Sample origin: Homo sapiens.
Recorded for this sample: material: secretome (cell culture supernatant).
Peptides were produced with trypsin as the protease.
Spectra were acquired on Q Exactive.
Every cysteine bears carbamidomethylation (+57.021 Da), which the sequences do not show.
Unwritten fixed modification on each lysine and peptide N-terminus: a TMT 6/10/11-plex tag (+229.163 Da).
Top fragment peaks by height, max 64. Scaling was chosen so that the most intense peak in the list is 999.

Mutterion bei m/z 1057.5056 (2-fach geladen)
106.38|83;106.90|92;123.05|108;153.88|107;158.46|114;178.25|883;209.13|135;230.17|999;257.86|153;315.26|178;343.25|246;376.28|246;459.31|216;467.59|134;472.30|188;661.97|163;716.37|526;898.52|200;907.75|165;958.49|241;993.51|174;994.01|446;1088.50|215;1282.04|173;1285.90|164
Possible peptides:
  LEEDQEDM(ox)NELM(ox)K (high, 90%)
Elemental formula: C81[13C]8H146N18[15N]2O34S2
Error: +0.3 ppm
Species: Homo sapiens
Precursor neutral mass: 2112.997 Da
Stretches of unproven order: E3-D4, Q5-M12
Ion assignments: 230.17 -> intact tag | 315.26 -> a1 | 343.25 -> b1 | 376.28 -> y1 | 459.31 -> y2-64 | 472.30 -> b2 | 716.37 -> b4